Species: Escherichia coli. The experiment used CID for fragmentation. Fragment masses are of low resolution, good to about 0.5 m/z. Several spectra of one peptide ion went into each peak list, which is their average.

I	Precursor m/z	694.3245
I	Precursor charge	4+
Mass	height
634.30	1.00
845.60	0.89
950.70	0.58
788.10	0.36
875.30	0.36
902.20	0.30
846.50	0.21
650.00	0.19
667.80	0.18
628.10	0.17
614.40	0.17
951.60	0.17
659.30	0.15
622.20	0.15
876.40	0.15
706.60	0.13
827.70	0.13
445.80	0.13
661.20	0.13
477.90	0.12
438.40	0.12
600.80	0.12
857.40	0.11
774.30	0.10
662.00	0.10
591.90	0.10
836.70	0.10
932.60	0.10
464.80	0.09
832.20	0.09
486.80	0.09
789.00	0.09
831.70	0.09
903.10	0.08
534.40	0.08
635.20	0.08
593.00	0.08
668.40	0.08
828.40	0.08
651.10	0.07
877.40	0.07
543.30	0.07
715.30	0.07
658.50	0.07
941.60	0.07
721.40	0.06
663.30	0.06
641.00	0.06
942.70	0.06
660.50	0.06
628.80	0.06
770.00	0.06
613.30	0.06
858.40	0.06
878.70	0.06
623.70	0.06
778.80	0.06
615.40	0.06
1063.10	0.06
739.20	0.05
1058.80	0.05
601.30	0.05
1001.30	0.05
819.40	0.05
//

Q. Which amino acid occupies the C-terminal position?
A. Lysine, K.

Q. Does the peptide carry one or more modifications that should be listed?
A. Yes, the peptide is modified: oxidation on M1 and oxidation on M3.

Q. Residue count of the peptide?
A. The peptide has 26 residues.

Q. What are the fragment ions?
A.
614.40,y6
650.00,y13(2+)
706.60,y14(2+) +L
788.10,y15(2+) +Y
845.60,y16(2+) +D
902.20,y17(2+) +I
950.70,y18(2+) +P
634.30,y18(3+)
1001.30,y19(2+) +T
667.80,y19(3+)
1058.80,y20(2+) +D
659.30,b6
774.30,b7 +D
875.30,b8 +T
438.40,b8(2+)
486.80,b9(2+) +P
600.80,b11(2+) +ID
857.40,b8-18
615.40,y6 isotope
858.40,b8-18 isotope
876.40,b8 isotope

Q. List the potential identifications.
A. M[Oxidation]AM[Oxidation]HGVDTPIDYLNSHGTSTPVGDVK (near certain)

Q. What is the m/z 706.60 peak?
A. That peak, m/z 706.60, is y14(2+): the last 14 residues (LNSHGTSTPVGDVK), charge 2+.

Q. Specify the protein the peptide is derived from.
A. 3-oxoacyl-[acyl-carrier-protein] synthase 1 (fabB, P0A953), residues 283 to 308.

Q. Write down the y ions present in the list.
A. y6, y13, y14, y15, y16, y17, y18, y19 and y20.

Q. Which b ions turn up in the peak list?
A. b6, b7, b8, b9 and b11.